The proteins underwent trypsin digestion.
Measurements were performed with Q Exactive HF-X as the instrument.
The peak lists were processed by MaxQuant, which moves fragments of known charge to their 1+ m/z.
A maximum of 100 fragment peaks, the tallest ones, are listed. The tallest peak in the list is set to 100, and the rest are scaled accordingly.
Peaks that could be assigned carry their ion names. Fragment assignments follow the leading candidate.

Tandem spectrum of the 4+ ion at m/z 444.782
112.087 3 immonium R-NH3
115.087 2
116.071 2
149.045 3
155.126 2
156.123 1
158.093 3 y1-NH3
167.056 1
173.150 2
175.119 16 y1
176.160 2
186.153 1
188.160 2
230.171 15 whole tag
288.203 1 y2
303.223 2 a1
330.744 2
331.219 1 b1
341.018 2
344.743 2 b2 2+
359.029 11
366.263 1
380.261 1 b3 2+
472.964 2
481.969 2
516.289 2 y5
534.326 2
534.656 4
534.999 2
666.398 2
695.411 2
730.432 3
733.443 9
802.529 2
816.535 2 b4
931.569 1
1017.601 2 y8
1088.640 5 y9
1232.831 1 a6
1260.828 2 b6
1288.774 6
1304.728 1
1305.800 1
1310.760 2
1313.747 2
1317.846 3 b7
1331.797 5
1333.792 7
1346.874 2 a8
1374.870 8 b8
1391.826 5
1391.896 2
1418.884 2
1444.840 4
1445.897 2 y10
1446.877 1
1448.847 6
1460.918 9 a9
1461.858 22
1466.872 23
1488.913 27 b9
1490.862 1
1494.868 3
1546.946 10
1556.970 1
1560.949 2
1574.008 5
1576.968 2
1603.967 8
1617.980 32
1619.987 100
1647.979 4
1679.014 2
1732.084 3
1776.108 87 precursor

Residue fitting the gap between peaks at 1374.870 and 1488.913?
A difference of 114.043 is observed; it matches asparagine (N), residue mass 114.043.

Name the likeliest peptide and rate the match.
(tmt)-TK(tmt)AGSK(tmt)GGNLR (prob. 99%)

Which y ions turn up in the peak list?
y1, y2, y5, y8, y9 and y10.

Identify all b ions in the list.
b1, b2, b3, b4, b6, b7, b8 and b9.

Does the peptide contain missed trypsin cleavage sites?
2 in total, after K2 and K6.

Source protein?
Leucine-rich repeat-containing protein 59 (LRRC59, Q96AG4), residues 2 to 12.